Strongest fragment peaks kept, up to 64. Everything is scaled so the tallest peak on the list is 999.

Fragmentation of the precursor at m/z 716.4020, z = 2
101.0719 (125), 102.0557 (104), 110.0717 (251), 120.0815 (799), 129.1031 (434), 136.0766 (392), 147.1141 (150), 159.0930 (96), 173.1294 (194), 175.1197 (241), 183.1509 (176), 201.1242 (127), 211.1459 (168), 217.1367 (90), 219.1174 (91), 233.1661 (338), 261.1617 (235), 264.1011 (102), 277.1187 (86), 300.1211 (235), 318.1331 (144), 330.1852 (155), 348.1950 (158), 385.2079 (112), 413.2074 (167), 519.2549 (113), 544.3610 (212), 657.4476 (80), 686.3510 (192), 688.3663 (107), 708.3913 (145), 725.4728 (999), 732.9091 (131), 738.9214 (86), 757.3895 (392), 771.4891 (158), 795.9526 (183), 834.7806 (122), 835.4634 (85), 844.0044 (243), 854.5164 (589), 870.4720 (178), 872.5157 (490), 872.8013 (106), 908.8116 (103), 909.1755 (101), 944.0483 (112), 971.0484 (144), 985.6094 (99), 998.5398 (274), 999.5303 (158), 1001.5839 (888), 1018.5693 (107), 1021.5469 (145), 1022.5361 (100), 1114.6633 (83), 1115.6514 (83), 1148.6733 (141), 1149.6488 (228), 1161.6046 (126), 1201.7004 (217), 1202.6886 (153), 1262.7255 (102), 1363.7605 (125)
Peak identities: 175.1197 y1 +R | 725.4728 y6 | 854.5164 y7 +E | 1001.5839 y8 +F | 1114.6633 y9 +L | 1201.7004 y10 +S | 318.1331 b3 +ETS | 300.1211 b3-H2O | 413.2074 b4-H2O | 102.0557 a1 | 330.1852 internal SLF-H2O | 348.1950 internal SLF | 120.0815 Imm-F
Putative IDs:
- ETSLFEPNLLLR (high)
Chemical formula: C65H106N16O20
Calculated mass: 1430.7769 Da
Source protein: Conserved domain protein (DEACI_1079, A0A8S0XAX0)
Taxon: Acididesulfobacillus acetoxydans
Likely co-fragmented peptide: RGETLEALQYLTNLAVAKR (3+), giving 544.3610 y5 | 657.4476 y6 | 686.3510 b6 | 757.3895 b7 | 771.4891 y7 | 870.4720 b8 | 1161.6046 b10

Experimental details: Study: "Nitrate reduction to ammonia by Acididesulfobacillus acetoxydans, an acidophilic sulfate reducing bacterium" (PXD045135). The biological material was derived from Acididesulfobacillus acetoxydans. Experimental condition: strain: DSM 29876; material: cells; medium: anoxic basal medium with glycerol and yeast extract; time: mid-exponential phase; treatment: nitrate as electron acceptor (20 mM nitrate). The digest was prepared with trypsin. Fragmentation by HCD; spectra measured on Orbitrap Exploris 480.